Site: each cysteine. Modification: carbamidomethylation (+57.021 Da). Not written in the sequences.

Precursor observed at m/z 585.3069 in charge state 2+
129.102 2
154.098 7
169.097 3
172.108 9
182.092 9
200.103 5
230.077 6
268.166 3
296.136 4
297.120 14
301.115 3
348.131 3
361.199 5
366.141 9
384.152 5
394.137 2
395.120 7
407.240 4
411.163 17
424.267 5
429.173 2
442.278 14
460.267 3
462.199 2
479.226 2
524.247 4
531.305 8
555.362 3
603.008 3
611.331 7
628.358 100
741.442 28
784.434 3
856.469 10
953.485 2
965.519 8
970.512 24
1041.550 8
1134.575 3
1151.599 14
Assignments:
mz,ion
361.199,y2
460.267,y3
531.305,y4
628.358,y5
741.442,y6
856.469,y7
970.512,y8
1041.550,y9
200.103,b2
429.173,b4
965.519,b9
611.331,y5-NH3
953.485,y8-NH3
182.092,b2-H2O
296.136,b3-H2O
297.120,b3-NH3
411.163,b4-H2O
524.247,b5-H2O
172.108,a2
169.097,internal PA
230.077,internal ND
268.166,internal PAV
301.115,internal AND
424.267,internal PAVR
Assignment: QANDLPAVRW (prob. 99%)
Formula: C52H80N16O15 | Bonds covered: 9 of 9 | Source protein: T-complex protein 1 subunit epsilon (cct-5, P47209) | Residues: 314-323 | Precursor neutral mass: 1168.599 Da | Order taken from the database: none

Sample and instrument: Source species: Caenorhabditis elegans. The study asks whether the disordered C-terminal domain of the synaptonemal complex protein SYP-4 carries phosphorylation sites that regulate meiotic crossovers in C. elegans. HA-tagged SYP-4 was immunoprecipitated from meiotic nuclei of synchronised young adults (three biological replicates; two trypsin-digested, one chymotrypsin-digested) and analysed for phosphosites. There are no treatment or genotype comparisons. Protein cleavage by chymotrypsin.